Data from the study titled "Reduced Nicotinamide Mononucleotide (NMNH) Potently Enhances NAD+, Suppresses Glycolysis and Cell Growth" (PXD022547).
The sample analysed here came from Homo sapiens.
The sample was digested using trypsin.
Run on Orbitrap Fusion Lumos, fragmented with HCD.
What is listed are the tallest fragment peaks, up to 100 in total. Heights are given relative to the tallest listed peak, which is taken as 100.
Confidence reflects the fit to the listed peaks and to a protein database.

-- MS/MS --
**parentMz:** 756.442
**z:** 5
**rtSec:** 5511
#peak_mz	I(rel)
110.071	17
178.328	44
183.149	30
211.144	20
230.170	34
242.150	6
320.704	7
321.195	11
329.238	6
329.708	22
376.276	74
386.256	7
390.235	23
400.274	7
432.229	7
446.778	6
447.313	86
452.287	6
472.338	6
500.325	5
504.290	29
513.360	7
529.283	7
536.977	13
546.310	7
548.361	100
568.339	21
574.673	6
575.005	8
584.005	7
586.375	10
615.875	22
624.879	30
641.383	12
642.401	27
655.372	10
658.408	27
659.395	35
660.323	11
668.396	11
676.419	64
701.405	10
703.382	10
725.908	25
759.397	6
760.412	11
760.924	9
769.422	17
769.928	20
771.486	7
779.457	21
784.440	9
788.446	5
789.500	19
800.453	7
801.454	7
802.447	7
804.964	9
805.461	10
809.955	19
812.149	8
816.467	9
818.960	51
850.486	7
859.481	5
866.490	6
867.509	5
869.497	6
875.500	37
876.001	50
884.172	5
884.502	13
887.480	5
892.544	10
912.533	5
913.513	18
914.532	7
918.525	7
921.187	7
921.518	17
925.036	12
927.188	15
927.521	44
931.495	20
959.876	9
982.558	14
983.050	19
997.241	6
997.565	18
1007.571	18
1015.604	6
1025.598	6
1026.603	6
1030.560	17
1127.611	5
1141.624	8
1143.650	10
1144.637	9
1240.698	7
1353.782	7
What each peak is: y3 548.361, y2 447.313, y1 376.276, y4 676.419, b13++ 818.960, b14++ iso1 876.001, b21+++ iso1 927.521, b14++ 875.500, y4-NH3 659.395, intact tag 230.170, PL-CO internal 183.149, b9++ 624.879, y4-H2O 658.408, b11++ 725.908, y4-H2O++ 329.708, b9-H2O++ 615.875, b8++ 568.339, b12++ iso1 769.928, PL internal 211.144, b13-H2O++ 809.955, y5 789.500, immonium H 110.071, b12++ 769.422, b21+++ 927.188, b16++ 982.558, b20+++ iso1 884.502, b15++ 925.036, b10++ 668.396, K[+229.1629]DTE internal 703.382, LDK[+229.1629] internal 586.375, b16+++ 655.372, DIK[+229.1629]D internal 701.405, b18+++ 812.149, y5-H2O 771.486, b13+++ 546.310, b19+++ 850.486, b14+++ 584.005, IQ internal 242.150, b23+++ 997.241, b14-H2O++ 866.490, PLIQ internal 452.287, b20+++ 884.172, y7++ 500.325
Likeliest peptide: VAIEHLDK[+229.1629]ISDSVLVDIK[+229.1629]DTEPLIQTAK[+229.1629] (confident, 99%)
Modifications: a TMT 6/10/11-plex tag on K8, a TMT 6/10/11-plex tag on K18 and a TMT 6/10/11-plex tag on K28 | Protein: T-complex protein 1 subunit epsilon (CCT5, P48643) | Protein's organism: Homo sapiens | Neutral mass: 3777.174 Da | Residues the ladder does not order: V1-K8, I17-K18, P22-L23